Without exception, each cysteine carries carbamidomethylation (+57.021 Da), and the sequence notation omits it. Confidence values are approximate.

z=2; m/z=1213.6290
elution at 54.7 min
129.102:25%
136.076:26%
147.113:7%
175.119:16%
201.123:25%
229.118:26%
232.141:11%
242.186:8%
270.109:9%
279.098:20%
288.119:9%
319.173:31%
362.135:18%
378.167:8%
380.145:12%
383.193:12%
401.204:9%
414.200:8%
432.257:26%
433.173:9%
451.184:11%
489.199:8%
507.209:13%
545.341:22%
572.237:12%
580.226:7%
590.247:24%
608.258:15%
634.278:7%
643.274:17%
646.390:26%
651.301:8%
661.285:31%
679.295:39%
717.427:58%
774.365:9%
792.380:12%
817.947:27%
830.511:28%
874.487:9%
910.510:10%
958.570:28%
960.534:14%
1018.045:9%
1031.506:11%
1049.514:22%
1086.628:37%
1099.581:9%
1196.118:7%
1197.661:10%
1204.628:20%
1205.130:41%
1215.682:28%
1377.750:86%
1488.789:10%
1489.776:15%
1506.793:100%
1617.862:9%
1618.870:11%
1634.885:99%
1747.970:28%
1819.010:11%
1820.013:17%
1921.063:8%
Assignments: [(175.119, "y1"), (232.141, "y2"), (319.173, "y3"), (432.257, "y4"), (545.341, "y5"), (646.390, "y6"), (717.427, "y7"), (830.511, "y8"), (958.570, "y9"), (1086.628, "y10"), (1377.750, "y12"), (1506.793, "y13"), (1634.885, "y14"), (817.947, "y14^2"), (1747.970, "y15"), (874.487, "y15^2"), (1819.010, "y16"), (960.534, "y17^2"), (1018.045, "y18^2"), (1099.581, "y19^2"), (229.118, "b2"), (507.209, "b4"), (608.258, "b5"), (679.295, "b6"), (792.380, "b7"), (1049.514, "b9"), (1197.661, "y11-NH3"), (1488.789, "y13-H2O"), (1489.776, "y13-NH3"), (1617.862, "y14-NH3"), (489.199, "b4-H2O"), (590.247, "b5-H2O"), (661.285, "b6-H2O"), (774.365, "b7-H2O"), (1031.506, "b9-H2O"), (201.123, "a2"), (651.301, "a6"), (1204.628, "precursor-H2O^2"), (1205.130, "precursor-NH3^2"), (242.186, "int. IK"), (270.109, "int. DTA-H2O"), (279.098, "int. YD"), (288.119, "int. DTA"), (362.135, "int. YDT-H2O"), (378.167, "int. VYD"), (380.145, "int. YDT"), (401.204, "int. DTAI"), (451.184, "int. YDTA"), (136.076, "Y immonium"), (1618.870, "y14-NH3 iso1"), (1820.013, "y16 iso1")]
First choice: EVYDTAIKEYQQQIATLLSGR - 0.99
PTMs: none
Chemical formula: C107H172N28O36
Monoisotopic mass: 2425.2489 Da
Error: -2.2 ppm
Explained intensity: 88%
Cleavages seen: 18 of 20
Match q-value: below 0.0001
Observed mass: 2425.243 Da
Residues whose order the peaks leave open: E1-V2, Y10-Q11

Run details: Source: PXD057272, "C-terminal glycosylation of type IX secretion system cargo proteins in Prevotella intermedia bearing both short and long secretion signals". Sample source (organism): Prevotella intermedia ATCC 25611 = DSM 20706. Digestion protease: trypsin. The peptides were measured on Orbitrap Fusion Lumos.